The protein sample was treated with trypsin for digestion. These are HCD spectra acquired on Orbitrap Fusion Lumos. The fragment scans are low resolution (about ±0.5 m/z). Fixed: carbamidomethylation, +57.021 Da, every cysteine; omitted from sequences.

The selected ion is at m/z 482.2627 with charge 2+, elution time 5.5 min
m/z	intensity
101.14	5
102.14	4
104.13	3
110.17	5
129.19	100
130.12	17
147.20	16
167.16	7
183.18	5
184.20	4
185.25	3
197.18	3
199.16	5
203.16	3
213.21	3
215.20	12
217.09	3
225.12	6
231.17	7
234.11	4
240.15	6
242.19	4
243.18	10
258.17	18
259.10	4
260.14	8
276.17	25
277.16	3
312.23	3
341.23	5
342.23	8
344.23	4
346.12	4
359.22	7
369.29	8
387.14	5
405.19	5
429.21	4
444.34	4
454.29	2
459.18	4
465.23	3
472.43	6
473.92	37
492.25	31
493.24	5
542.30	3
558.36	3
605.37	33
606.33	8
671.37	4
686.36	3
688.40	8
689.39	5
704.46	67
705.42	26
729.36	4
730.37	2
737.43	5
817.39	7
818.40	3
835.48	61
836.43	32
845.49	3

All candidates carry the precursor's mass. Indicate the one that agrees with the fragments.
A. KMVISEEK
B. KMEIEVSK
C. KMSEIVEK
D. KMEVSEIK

A, which is KMVISEEK. Matched ions (b and y): 13 for A, 8 for B, 8 for C and 5 for D.

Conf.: 99%
Fragment ions: 101.14 a_1 | 104.13 M immonium | 129.19 y_1-H2O | 147.20 y_1 | 242.19 b_2-H2O | 243.18 b_2-NH3 | 258.17 y_2-H2O | 260.14 b_2 | 276.17 y_2 | 341.23 b_3-H2O | 342.23 b_3-NH3 | 359.22 b_3 | 405.19 y_3 | 444.34 a_4 | 454.29 b_4-H2O | 472.43 b_4 | 492.25 y_4 | 493.24 y_4 M+1 | 542.30 b_5-NH3 | 605.37 y_5 | 606.33 y_5 M+1 | 671.37 b_6-NH3 | 686.36 y_6-H2O | 688.40 b_6 | 704.46 y_6 | 705.42 y_6 M+1 | 835.48 y_7 | 836.43 y_7 M+1